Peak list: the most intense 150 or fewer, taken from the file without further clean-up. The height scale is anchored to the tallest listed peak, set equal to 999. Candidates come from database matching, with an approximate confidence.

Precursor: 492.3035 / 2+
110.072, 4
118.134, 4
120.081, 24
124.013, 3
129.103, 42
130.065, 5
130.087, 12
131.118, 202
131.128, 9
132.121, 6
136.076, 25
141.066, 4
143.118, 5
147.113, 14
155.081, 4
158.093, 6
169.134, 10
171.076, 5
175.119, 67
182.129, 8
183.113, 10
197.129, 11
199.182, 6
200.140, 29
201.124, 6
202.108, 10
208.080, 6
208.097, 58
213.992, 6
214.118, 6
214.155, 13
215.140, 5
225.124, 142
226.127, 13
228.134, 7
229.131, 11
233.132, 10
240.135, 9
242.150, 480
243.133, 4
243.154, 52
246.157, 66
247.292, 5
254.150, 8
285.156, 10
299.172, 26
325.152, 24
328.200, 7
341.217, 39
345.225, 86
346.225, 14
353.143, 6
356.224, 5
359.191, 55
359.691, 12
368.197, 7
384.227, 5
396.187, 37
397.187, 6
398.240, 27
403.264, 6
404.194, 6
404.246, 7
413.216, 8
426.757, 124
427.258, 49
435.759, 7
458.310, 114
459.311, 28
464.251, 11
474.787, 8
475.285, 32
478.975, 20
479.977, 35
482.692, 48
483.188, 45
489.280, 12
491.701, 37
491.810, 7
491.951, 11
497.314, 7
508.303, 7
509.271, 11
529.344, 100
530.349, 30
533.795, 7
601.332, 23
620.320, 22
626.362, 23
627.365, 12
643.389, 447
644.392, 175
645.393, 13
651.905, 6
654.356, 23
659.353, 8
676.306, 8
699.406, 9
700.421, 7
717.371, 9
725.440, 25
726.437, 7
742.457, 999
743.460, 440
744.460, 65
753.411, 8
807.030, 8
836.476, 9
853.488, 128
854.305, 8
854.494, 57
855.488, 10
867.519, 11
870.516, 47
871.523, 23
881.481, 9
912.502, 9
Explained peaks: 175.119 [y1], 246.157 [y2], 345.225 [y3], 458.310 [y4], 529.344 [y5], 643.389 [y6], 742.457 [y7], 870.516 [y8], 435.759 [y8++], 242.150 [b2], 341.217 [b3], 158.093 [y1-NH3], 229.131 [y2-NH3], 328.200 [y3-NH3], 626.362 [y6-NH3], 853.488 [y8-NH3], 225.124 [b2-NH3], 509.271 [b5-NH3], 214.155 [a2], 200.140 [internal QV-CO], 214.118 [internal VN], 228.134 [internal QV], 285.156 [internal VNA], 299.172 [internal NAL], 398.240 [internal VNAL], 413.216 [internal QVNA], 226.127 [b2-NH3 M+1], 243.154 [b2 M+1], 346.225 [y3 M+1], 459.311 [y4 M+1], 530.349 [y5 M+1], 627.365 [y6-NH3 M+1], 644.392 [y6 M+1], 645.393 [y6 M+2], 743.460 [y7 M+1], 744.460 [y7 M+2], 854.494 [y8-NH3 M+1], 871.523 [y8 M+1]
ID: LQVNALVAR, firm, 99%
Mods: none
Theoretical neutral mass: 982.5924 Da
Backbone bonds with an ion: 8 of 8
Measured neutral mass: 982.592 Da

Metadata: This one is from Homo sapiens. Fragmentation type: HCD.